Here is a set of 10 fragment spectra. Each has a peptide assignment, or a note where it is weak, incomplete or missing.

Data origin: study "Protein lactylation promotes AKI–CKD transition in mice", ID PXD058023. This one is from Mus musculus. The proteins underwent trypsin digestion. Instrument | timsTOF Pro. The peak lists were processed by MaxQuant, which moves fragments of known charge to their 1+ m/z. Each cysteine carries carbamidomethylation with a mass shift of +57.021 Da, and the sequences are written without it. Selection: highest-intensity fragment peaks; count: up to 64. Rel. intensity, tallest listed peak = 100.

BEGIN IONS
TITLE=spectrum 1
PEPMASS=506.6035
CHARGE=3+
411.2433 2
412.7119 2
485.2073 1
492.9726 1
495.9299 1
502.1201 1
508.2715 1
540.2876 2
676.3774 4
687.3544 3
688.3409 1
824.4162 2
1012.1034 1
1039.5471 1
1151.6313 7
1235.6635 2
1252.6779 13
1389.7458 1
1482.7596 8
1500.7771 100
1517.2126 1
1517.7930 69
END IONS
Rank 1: QHTLK[+86.0368]HFEHVR
Certainty: 85%
Competing matches: none of these (15%)
Error: -0.8 ppm
Cleavages seen: 7 of 10
Order not shown by the fragments: L4-K5, H9-R11
Explained peaks: 411.24 y3+ | 540.29 y4+ | 687.35 y5+ | 824.42 y6+ | 412.71 y6++ | 1151.63 y8+ | 1252.68 y9+ | 1389.75 y10+ | 676.38 b5-H2O+ | 1517.79 prec+

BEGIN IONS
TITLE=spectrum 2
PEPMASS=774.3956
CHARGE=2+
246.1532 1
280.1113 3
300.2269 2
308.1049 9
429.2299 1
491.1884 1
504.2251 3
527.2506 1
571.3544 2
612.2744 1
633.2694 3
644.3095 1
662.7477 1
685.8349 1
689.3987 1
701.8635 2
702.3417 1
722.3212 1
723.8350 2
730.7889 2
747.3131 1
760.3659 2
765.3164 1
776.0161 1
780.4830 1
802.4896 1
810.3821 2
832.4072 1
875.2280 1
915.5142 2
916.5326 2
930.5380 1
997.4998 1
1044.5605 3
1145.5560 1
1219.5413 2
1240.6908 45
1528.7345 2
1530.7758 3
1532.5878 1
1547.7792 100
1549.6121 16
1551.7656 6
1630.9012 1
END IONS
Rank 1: FCPVENIAK[+86.0368]IDR
Certainty: 40%
Competing matches: none of these (60%)
Explained peaks: 915.51 y7+ | 1044.56 y8+ | 1240.69 y10+ | 308.10 b2+ | 504.23 b4+ | 633.27 b5+ | 747.31 b6+ | 1145.56 b9+ | 280.11 a2+ | 1547.78 prec+

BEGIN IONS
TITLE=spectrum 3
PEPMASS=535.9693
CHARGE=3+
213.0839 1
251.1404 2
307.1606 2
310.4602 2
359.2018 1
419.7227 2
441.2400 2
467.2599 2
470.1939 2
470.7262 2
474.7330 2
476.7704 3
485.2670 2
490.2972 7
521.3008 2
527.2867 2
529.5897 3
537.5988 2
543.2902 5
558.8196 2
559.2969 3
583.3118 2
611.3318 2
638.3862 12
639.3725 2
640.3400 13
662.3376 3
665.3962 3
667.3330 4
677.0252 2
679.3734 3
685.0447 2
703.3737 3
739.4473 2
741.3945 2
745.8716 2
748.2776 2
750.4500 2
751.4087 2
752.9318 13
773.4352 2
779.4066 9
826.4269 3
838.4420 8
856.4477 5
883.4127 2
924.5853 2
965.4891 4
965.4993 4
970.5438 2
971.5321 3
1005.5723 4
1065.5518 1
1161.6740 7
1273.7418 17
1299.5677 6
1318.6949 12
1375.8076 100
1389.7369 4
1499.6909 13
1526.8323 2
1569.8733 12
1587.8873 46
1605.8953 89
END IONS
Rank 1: TETIRPASIFTK[+86.0368]R
Certainty: 65%
Competing matches: none of these (35%)
Explained peaks: 490.30 y3+ | 750.45 y5+ | 1005.57 y8+ | 1161.67 y9+ | 1375.81 y11+ | 752.93 y12++ | 856.45 b8+ | 485.27 b9++ | 213.08 b2-H2O+ | 583.31 b5-H2O+ | 751.41 b7-H2O+ | 838.44 b8-H2O+ | 419.72 b8-H2O++ | 1605.90 prec+

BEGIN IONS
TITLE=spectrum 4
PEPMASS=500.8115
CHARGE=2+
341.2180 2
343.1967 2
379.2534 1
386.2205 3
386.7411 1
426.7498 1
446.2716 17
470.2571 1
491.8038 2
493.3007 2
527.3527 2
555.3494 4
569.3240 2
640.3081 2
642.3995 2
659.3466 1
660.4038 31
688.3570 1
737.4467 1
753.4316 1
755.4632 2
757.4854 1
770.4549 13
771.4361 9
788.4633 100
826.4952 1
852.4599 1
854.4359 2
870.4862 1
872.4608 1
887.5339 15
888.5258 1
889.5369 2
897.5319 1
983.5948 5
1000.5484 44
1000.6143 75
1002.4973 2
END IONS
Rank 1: LVQK[+86.0368]SLAR
Certainty: 90%
Error: +0.8 ppm
Cleavages seen: 6 of 7
Order not shown by the fragments: S5-L6
Explained peaks: 446.27 y4+ | 660.40 y5+ | 788.46 y6+ | 887.53 y7+ | 341.22 b3+ | 555.35 b4+ | 755.46 b6+ | 826.50 b7+ | 642.40 y5-H2O+ | 770.45 y6-H2O+ | 771.44 y6-NH3+ | 386.22 y6-NH3++ | 737.45 b6-H2O+ | 527.35 a4+ | 491.80 prec-H2O++ | 1000.61 prec+ | 343.20 internal QK[+86.0368]

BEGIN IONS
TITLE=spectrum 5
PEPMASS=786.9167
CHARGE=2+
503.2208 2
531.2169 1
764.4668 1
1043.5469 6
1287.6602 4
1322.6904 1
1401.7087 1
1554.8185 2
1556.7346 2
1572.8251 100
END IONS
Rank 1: HLVSK[+86.0368]LSYGPEEK
Certainty: 35%
Competing matches: none of these (65%)
Explained peaks: 1322.69 y11+ | 764.47 b6+ | 1572.83 prec+

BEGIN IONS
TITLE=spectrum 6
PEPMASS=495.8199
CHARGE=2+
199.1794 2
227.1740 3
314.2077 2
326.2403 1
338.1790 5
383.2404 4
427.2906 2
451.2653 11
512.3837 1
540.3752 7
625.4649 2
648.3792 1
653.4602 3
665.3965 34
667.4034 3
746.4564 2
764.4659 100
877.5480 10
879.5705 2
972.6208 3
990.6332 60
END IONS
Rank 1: LLVK[+86.0368]LYR
Certainty: 90%
Error: -2.1 ppm
Cleavages seen: 5 of 6
Order not shown by the fragments: Y6-R7
Explained peaks: 338.18 y2+ | 451.27 y3+ | 665.40 y4+ | 764.47 y5+ | 877.55 y6+ | 227.17 b2+ | 326.24 b3+ | 540.38 b4+ | 653.46 b5+ | 199.18 a2+ | 625.46 a5+ | 990.63 prec+ | 314.21 internal VK[+86.0368] | 427.29 internal LVK[+86.0368]

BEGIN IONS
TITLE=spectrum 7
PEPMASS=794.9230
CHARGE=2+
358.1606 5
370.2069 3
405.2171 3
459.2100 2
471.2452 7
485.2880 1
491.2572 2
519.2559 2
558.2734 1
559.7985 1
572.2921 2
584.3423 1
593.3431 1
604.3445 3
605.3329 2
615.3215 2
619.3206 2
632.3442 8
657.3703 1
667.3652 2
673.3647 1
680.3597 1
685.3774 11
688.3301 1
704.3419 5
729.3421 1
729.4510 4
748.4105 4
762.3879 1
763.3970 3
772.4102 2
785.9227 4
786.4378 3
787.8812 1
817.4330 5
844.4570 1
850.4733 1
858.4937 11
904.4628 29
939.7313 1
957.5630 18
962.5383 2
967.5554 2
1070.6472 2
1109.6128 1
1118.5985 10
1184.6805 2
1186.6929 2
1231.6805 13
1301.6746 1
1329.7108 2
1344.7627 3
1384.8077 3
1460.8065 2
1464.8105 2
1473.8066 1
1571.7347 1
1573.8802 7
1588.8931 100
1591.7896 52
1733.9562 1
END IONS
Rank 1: DEILK[+86.0368]SLDEEAIK
Certainty: 90%
Error: +4.5 ppm
Cleavages seen: 7 of 12
Order not shown by the fragments: D8-K13
Explained peaks: 704.34 y6+ | 817.43 y7+ | 904.46 y8+ | 1118.60 y9+ | 559.80 y9++ | 1231.68 y10+ | 1344.76 y11+ | 1473.81 y12+ | 358.16 b3+ | 471.25 b4+ | 685.38 b5+ | 772.41 b6+ | 572.29 y5-NH3+ | 667.37 b5-H2O+

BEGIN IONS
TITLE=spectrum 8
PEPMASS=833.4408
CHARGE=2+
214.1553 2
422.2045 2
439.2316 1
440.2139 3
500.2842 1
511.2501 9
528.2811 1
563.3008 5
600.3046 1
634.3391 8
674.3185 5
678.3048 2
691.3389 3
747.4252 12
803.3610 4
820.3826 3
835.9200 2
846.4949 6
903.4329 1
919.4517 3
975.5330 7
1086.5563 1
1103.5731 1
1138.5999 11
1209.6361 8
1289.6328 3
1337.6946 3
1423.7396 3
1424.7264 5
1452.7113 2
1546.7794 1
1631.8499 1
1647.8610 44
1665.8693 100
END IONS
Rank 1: QISQAYEVLADSK[+86.0368]K
Certainty: 90%
Error: +3.0 ppm
Cleavages seen: 9 of 13
Order not shown by the fragments: Q1-I2, D11-K14
Explained peaks: 563.30 y4+ | 634.34 y5+ | 747.43 y6+ | 846.49 y7+ | 975.53 y8+ | 1138.60 y9+ | 1209.64 y10+ | 1337.69 y11+ | 1424.73 y12+ | 528.28 b5+ | 691.34 b6+ | 820.38 b7+ | 919.45 b8+ | 1103.57 b10+ | 439.23 b4-H2O+ | 440.21 b4-NH3+ | 511.25 b5-NH3+ | 674.32 b6-NH3+ | 803.36 b7-NH3+ | 1086.56 b10-NH3+ | 214.16 a2+ | 500.28 a5+ | 1665.87 prec+

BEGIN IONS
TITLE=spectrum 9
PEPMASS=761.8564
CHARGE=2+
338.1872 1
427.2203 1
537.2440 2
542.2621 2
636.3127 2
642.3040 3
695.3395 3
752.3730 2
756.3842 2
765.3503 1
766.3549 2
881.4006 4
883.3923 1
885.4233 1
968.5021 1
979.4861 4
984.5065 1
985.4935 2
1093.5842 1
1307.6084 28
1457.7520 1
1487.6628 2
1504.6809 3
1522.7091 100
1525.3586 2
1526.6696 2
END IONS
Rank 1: TNPEK[+72.0211]GEIEDYR
Certainty: 40%
Competing matches: none of these (60%)
Explained peaks: 338.19 y2+ | 695.34 y5+ | 881.40 y7+ | 1307.61 y10+ | 642.30 b5+ | 1522.71 prec+ | 427.22 internal PEK[+72.0211]

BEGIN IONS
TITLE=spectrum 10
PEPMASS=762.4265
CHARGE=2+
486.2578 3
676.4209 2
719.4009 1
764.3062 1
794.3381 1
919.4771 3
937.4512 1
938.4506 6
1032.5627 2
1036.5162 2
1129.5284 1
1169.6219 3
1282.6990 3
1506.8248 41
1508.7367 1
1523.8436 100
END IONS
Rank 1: QLLHLAEEK[+86.0368]QTK
Certainty: 35%
Competing matches: none of these (65%)
Explained peaks: 719.40 y5+ | 919.48 y7+ | 1032.56 y8+ | 1169.62 y9+ | 1282.70 y10+ | 676.42 b6+ | 1523.84 prec+